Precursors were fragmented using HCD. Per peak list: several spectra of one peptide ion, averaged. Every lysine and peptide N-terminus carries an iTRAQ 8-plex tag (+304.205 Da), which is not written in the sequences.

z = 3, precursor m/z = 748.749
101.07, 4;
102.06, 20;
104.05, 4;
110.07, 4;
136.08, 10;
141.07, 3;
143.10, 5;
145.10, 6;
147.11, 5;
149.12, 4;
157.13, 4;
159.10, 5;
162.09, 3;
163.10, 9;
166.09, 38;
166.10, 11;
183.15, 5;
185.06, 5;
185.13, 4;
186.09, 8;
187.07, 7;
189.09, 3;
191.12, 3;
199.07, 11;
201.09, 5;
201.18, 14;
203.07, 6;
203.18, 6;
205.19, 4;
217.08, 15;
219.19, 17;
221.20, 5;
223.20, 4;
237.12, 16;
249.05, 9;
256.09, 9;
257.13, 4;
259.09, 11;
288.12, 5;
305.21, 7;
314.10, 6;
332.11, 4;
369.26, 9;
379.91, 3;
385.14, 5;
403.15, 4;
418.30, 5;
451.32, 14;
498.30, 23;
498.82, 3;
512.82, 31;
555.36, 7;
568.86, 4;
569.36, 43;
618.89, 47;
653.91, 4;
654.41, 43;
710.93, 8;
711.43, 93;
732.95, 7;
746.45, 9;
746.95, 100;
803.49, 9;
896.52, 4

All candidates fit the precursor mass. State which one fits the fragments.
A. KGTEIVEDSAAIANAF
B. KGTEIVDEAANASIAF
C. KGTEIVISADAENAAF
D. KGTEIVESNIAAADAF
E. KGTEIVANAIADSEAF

Best fit: E

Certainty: near certain
Peak labels: [(166.09, "y1"), (237.12, "y2"), (369.26, "b1^2+"), (512.82, "b4^2+"), (569.36, "b5^2+"), (618.89, "b6^2+"), (654.41, "b7^2+"), (711.43, "b8^2+"), (746.95, "b9^2+"), (803.49, "b10^2+"), (896.52, "b12^2+"), (157.13, "int(AI-CO)"), (185.06, "int(DS-H2O)"), (185.13, "int(AI)"), (186.09, "int(AN)"), (187.07, "int(AD)"), (189.09, "int(SE-CO)"), (199.07, "int(SE-H2O)"), (201.09, "int(EA)"), (203.07, "int(DS)"), (217.08, "int(SE)"), (257.13, "int(ANA)"), (288.12, "int(GTE)"), (314.10, "int(DSE-H2O)"), (332.11, "int(DSE)"), (403.15, "int(ADSE)"), (102.06, "imm. E"), (305.21, "tag ion")]